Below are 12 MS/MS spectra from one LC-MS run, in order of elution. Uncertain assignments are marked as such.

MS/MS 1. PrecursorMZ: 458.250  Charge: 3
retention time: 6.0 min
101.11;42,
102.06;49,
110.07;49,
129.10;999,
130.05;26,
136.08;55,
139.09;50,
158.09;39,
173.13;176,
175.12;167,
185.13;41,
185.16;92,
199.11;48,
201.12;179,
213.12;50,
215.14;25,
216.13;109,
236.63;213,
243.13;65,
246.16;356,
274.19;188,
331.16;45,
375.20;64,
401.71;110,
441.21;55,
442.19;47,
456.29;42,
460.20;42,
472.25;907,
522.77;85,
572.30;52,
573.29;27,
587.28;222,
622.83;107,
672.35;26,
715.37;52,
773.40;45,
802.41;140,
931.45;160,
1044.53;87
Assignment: KTVIESKDPEAR [strong]
Fragment matches:
y(4): 472.25
y(2): 246.16
y(5): 587.28
y(4)^2: 236.63
internal TV: 201.12
internal TV-28: 173.13
y(1): 175.12
y(8): 931.45
y(7): 802.41
y(7)^2: 401.71
internal SK: 216.13
y(11)^2: 622.83
y(9): 1044.53
y(9)^2: 522.77
internal IE: 243.13
y(3): 375.20
y(6): 715.37
y(10)^2: 572.30
b(2)-17: 213.12
imm E: 102.06
internal SKD: 331.16
a(1): 101.11
internal ESKD: 460.20
y(1)-17: 158.09
internal IE-28: 215.14

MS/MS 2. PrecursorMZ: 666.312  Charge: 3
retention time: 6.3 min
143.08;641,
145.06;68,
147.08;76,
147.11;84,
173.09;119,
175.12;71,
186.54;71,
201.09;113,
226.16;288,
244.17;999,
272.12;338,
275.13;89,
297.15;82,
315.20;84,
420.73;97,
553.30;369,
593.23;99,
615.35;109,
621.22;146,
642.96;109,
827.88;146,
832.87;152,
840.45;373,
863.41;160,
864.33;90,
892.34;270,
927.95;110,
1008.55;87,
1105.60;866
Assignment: AAEADC(cam)HHPPAPQAQTAPK [very strong]
Fragment matches:
y(2): 244.17
y(11): 1105.60
b(2): 143.08
y(8): 840.45
y(11)^2: 553.30
b(3): 272.12
y(2)-18: 226.16
b(8): 892.34
y(16)^2: 863.41
b(16)-18^2: 832.87
y(15)^2: 827.88
internal TA: 173.09
internal AE: 201.09
y(17)^2: 927.95
y(6): 615.35
y(8)^2: 420.73
internal HH: 275.13
y(10): 1008.55
y(1): 147.11
y(3): 315.20
internal APQ: 297.15

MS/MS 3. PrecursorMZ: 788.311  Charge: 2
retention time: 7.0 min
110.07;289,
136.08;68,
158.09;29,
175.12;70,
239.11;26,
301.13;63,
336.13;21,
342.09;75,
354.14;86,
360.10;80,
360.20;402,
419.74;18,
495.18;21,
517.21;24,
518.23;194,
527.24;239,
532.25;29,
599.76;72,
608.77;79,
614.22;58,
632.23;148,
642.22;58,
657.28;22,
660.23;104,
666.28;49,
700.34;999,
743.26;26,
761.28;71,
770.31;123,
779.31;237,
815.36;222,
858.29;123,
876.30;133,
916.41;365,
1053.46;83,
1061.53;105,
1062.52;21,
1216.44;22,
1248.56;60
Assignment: EDDYHTDPAGDAGGR [strong]
Fragment matches:
y(8): 700.34
y(4): 360.20
y(10): 916.41
imm H: 110.07
y(11)^2: 527.24
precursor-18^2: 779.31
y(9): 815.36
y(11)-18^2: 518.23
a(5): 632.23
b(7): 876.30
b(7)-18: 858.29
b(5): 660.23
internal HTD: 354.14
y(11): 1053.46
b(3): 360.10
y(12)^2: 608.77
b(3)-18: 342.09
y(12)-18^2: 599.76
b(6): 761.28
y(1): 175.12
imm Y: 136.08
internal YH: 301.13
b(5)-18: 642.22
y(13)^2: 666.28
y(6): 532.25
y(1)-17: 158.09
b(6)-18: 743.26
internal HT: 239.11
internal DYHT: 517.21
b(11): 1216.44
y(13)-18^2: 657.28
internal HTD-18: 336.13

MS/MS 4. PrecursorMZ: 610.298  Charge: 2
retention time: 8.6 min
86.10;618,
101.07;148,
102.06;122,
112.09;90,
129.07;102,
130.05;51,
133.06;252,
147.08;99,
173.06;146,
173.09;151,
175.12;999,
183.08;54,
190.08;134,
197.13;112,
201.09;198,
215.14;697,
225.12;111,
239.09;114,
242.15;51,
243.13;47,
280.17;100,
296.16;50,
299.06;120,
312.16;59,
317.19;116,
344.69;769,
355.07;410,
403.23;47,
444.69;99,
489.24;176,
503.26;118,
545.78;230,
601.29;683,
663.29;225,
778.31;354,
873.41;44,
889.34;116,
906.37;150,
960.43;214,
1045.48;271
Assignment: EISSDERLDR [moderate]
Fragment matches:
y(1): 175.12
y(5)^2: 344.69
a(2): 215.14
precursor-18^2: 601.29
imm L/I: 86.10
b(9): 1045.48
y(9)^2: 545.78
y(8)-17: 960.43
y(8)^2: 489.24
a(1): 102.06
b(2)-18: 225.12
imm R-17: 112.09
b(3)-18: 312.16
y(3): 403.23
b(2): 243.13
y(7)-17: 873.41

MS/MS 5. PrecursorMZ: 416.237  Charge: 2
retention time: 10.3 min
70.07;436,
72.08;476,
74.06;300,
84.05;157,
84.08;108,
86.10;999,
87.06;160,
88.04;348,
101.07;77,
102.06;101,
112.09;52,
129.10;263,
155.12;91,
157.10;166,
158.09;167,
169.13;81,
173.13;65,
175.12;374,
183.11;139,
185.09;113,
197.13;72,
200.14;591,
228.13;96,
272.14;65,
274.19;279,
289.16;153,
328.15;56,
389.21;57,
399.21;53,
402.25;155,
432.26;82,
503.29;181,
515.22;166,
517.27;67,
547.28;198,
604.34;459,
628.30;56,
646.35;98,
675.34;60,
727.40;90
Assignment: NLTTQVR [strong]
Fragment matches:
imm L/I: 86.10
a(2): 200.14
imm V: 72.08
y(5): 604.34
y(1): 175.12
imm T: 74.06
y(2): 274.19
y(4): 503.29
y(1)-17: 158.09
a(1): 87.06
imm Q-17: 84.05
y(3): 402.25
b(2): 228.13
imm Q: 101.07
imm R-17: 112.09

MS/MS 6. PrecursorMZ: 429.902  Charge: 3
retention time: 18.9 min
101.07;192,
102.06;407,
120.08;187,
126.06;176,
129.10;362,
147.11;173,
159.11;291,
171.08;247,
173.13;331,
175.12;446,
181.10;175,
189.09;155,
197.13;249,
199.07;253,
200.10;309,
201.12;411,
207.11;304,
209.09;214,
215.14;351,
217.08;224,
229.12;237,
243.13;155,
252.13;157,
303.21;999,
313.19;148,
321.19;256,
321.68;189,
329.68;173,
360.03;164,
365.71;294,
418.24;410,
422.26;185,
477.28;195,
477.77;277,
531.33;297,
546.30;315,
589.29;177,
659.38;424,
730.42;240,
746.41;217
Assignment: LGVGNSLVGC(cam)RR [very weak]
Fragment matches:
y(1): 175.12

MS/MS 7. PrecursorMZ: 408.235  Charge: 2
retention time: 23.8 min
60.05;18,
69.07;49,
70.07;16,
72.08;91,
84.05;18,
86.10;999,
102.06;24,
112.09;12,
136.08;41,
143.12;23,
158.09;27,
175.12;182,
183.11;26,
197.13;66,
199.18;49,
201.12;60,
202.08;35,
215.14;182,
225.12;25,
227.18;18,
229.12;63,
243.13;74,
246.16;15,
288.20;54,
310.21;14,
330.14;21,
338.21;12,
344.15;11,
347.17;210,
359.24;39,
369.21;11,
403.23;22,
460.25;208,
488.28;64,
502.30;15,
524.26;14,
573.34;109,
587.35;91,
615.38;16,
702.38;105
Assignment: LDVEALR [moderate]; alternatively IDVEIAR [very weak]
Fragment matches, assuming the first:
imm L/I: 86.10
y(1): 175.12
y(6): 702.38
imm V: 72.08
y(5): 587.35
y(4): 488.28
b(2): 229.12
a(2): 201.12
y(2): 288.20
y(3): 359.24
y(1)-17: 158.09
imm E: 102.06
imm E-18: 84.05
imm R-17: 112.09
internal DVE: 344.15

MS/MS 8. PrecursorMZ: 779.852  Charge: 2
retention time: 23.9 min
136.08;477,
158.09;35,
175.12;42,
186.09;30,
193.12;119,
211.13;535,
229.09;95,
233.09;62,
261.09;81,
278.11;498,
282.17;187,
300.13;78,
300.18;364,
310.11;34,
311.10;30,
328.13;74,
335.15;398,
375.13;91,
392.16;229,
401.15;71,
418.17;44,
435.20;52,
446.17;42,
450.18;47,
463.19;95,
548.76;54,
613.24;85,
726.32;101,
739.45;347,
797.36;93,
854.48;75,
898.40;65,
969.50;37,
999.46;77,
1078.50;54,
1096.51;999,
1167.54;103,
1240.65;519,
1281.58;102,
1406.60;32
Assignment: YNNAPTTALYDC(cam)R [strong]
Fragment matches:
y(9): 1096.51
b(2): 278.11
imm Y: 136.08
y(2): 335.15
b(3): 392.16
y(10): 1167.54
y(11): 1281.58
y(5): 726.32
internal NN: 229.09
b(4): 463.19
y(6): 797.36
b(3)-17: 375.13
y(4): 613.24
b(2)-17: 261.09
internal NNA: 300.13
y(8): 999.46
y(7): 898.40
y(9)^2: 548.76
y(9)-18: 1078.50
a(4): 435.20
y(3): 450.18
y(1): 175.12
b(4)-17: 446.17
y(1)-17: 158.09
internal NA: 186.09

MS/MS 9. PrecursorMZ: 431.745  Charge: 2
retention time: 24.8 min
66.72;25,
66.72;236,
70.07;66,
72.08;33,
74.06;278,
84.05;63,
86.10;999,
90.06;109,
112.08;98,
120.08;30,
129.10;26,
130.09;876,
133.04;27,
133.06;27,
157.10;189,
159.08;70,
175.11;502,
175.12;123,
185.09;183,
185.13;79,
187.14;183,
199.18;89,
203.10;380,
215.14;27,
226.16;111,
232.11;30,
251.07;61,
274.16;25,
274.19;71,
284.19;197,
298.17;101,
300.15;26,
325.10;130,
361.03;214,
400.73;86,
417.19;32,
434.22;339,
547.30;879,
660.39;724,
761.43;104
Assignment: unknown

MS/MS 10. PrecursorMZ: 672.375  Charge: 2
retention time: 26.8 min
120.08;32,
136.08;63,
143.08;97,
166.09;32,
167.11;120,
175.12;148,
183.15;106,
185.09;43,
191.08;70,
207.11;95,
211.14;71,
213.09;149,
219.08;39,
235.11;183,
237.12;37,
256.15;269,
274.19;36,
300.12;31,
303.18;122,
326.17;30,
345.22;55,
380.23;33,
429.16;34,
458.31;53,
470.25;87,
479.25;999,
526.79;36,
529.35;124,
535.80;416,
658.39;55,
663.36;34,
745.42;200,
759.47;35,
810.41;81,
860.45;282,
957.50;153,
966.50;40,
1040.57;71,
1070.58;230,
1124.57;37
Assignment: no reliable match

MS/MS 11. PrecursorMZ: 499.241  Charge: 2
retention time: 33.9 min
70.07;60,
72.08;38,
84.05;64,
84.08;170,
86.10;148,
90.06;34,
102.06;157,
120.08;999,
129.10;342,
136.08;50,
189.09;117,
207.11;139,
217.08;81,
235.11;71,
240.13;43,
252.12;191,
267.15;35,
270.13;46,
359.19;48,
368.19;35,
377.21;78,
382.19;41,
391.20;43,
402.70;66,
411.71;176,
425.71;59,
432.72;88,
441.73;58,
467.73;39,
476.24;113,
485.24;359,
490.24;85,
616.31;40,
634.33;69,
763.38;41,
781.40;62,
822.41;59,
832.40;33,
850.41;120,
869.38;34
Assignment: not identified

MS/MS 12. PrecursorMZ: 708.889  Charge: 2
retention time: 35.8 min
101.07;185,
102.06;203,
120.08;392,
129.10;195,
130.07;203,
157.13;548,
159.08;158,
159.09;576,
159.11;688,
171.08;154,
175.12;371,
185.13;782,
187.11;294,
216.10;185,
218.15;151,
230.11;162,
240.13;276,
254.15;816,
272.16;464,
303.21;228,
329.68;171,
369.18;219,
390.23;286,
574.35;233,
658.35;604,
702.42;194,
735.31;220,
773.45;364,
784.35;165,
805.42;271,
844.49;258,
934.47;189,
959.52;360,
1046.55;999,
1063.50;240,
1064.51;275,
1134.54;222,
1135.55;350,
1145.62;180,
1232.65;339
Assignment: IASVSDAAQALTAAK [strong]
Fragment matches:
y(11): 1046.55
b(3)-18: 254.15
b(2): 185.13
internal SV-28: 159.11
a(2): 157.13
b(3): 272.16
y(8): 773.45
y(10): 959.52
y(13): 1232.65
internal SV: 187.11
y(4): 390.23
y(9): 844.49
y(6): 574.35
y(1)-18: 129.10
y(7): 702.42
imm Q: 101.07
y(12): 1145.62
internal AS: 159.08
y(2): 218.15
Looks chimeric with: QSIGATDEWAEEFPEEKR (3+), giving y(1) 175.12, b(2) 216.10, y(2) 303.21, y(5) 658.35, y(6) 805.42, y(7) 934.47, y(8) 1063.50, y(9) 1134.54

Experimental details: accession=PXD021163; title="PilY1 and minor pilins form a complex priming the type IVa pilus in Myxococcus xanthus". Sample from Myxococcus xanthus DK 1622. The study asks how PilY1 and four minor pilins contribute to type IVa pilus extension in Myxococcus xanthus. Label-free proteomics was used on whole-cell extracts of cells grown on CTT agar and on pull-downs of tagged PilY1.3 or PilW3 against tagged GFP controls, to find interaction partners within the pilus machine. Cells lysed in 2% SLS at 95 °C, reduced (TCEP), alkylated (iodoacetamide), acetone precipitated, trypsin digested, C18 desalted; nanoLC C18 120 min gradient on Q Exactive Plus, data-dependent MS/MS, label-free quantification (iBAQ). The digestion used trypsin.